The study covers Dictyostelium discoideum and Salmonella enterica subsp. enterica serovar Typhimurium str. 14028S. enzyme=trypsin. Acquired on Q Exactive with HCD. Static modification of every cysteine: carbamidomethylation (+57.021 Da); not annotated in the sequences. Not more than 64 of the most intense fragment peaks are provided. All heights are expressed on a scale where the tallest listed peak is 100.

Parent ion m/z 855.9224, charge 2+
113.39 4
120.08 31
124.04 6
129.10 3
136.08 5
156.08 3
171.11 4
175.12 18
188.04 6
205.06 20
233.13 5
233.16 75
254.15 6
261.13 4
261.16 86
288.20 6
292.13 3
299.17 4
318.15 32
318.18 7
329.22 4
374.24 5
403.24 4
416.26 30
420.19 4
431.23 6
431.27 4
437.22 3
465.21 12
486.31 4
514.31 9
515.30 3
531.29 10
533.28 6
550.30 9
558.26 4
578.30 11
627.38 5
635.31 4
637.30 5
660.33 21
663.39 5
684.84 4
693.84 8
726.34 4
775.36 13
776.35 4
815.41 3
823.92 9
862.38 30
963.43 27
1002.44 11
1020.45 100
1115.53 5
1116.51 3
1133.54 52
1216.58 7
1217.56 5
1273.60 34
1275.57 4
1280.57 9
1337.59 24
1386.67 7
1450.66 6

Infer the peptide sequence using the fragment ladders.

Neutral precursor mass: 1709.830 Da, from m/z 855.9224 at charge 2+.

y series, read from the C-terminus, beginning at water plus a proton (19.018):
y1 175.12: +156.10 = R
y2 288.20: +113.08 = L/I
y3 416.26: +128.06 = Q
y4 531.29: +115.03 = D
y5 660.33: +129.04 = E
y6 775.36: +115.03 = D
y7 862.38: +87.02 = S
y8 963.43: +101.05 = T
y9 1020.45: +57.02 = G
y10 1133.54: +113.09 = L/I
y11 1280.57: +147.03 = M(+15.99)
y12 1337.59: +57.02 = G
End of the y ladder to MH+: 373.25 = an open gap

Take a proton (1.007) as the start and read the b series from the N-terminus:
b2 261.16: +260.15 = possibly F + L/I (order not shown)
b3 374.24: +113.08 = L/I
b5 578.30: +204.06 = possibly G + M(+15.99) (order not shown)

So far the sequence reads [260.15]LGM[Oxidation]LGTSDEDQLR, with masses in place of the unread parts. Each L may be isoleucine.

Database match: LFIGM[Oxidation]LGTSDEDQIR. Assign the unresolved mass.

The gap of 260.15 is LF, calculated 260.152.
Its calculated mass is 1709.829 Da, and the precursor gives 1709.830.

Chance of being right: 0.99
Fragment annotation: 1020.45: y9, 261.16: b2, 233.16: a2, 1133.54: y10, 1273.60: y12-CH4SO, 318.15: int IGM[Oxidation], 120.08: immonium F, 862.38: y7, 416.26: y3, 963.43: y8, 1337.59: y12, 660.33: y5, 205.06: int GM[Oxidation], 175.12: y1, 775.36: y6, 465.21: int FIGM[Oxidation], 578.30: b5, 1002.44: y9-H2O, 531.29: y4, 823.92: p-CH4SO^2+, 1280.57: y11, 550.30: a5, 1386.67: y13-CH4SO, 1216.58: y11-CH4SO, 318.18: int FIG, 431.23: int IGM[Oxidation]L, 288.20: y2, 627.38: b6-CH4SO, 233.13: int M[Oxidation]L-CO, 1115.53: y10-H2O, 374.24: b3, 171.11: int IG, 558.26: y10-H2O^2+, 261.13: int M[Oxidation]L, 1116.51: y10-NH3